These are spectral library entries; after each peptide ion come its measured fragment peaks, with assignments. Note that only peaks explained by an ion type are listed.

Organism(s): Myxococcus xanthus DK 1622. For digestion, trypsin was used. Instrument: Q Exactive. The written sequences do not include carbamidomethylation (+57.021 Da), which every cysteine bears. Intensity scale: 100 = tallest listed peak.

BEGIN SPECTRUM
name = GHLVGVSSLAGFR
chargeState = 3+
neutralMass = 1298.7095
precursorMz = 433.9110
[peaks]
101.0710(8.3%) <int. AG-28>
110.0716(52.5%) <immonium H>
112.0873(10.1%) <immonium R-17>
120.0809(81.5%) <immonium F>
129.0657(8.8%) <int. AG>
158.0922(16.1%) <y1-17>
173.1283(33.8%) <int. SL-28>
175.1189(76.3%) <y1>
185.1645(18.6%) <int. LV-28>
195.0879(28.1%) <b2>
201.1235(22.4%) <int. SL>
213.1595(8.3%) <int. LV>
305.1607(10.5%) <y2-17>
308.1708(29.5%) <b3>
322.1870(11.1%) <y2>
362.1807(9.1%) <y3-17>
379.2075(57.1%) <y3>
407.2437(14.2%) <b4>
450.2455(100.0%) <y4>
464.2618(27.0%) <b5>
535.3353(8.8%) <a6>
563.3311(49.7%) <b6>
632.3483(10.0%) <b7-18>
650.3628(36.0%) <b7>
719.3755(10.8%) <b8-18>
737.3885(15.7%) <b8>
END SPECTRUM
Confidence in the match: 99%

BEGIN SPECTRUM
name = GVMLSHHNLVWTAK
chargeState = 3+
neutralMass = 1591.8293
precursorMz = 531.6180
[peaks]
110.0718(13.1%) <immonium H>
129.1025(100.0%) <a2>
130.0865(10.3%) <y1-17>
147.1129(16.0%) <y1>
157.0973(16.4%) <b2>
159.0916(9.3%) <immonium W>
197.1033(2.2%) <int. SH-28>
200.1396(2.6%) <y2-18>
201.1239(3.0%) <y2-17>
217.1370(14.1%) <int. ML-28>
218.1506(12.0%) <y2>
225.0988(9.6%) <int. SH>
245.1311(3.2%) <int. ML>
275.1257(2.1%) <int. HH>
288.1379(5.3%) <b3>
319.1978(11.5%) <y3>
327.2034(1.8%) <int. NLV>
338.1834(1.9%) <int. LSH>
362.1585(1.9%) <int. SHH>
438.7131(2.1%) <b8^2+>
464.2630(2.0%) <int. HNLV>
469.2251(1.8%) <int. MLSH>
484.7698(5.7%) <y8^2+>
505.2775(12.2%) <y4>
553.2999(7.4%) <y9^2+>
596.8151(9.6%) <y10^2+>
604.3446(5.7%) <y5>
644.3557(1.9%) <y11-18^2+>
653.3564(8.4%) <y11^2+>
688.3550(2.0%) <b12^2+>
717.4352(2.5%) <y6>
718.8781(11.7%) <y12^2+>
831.4702(7.6%) <y7>
968.5320(11.8%) <y8>
END SPECTRUM
Confidence in the match: 99%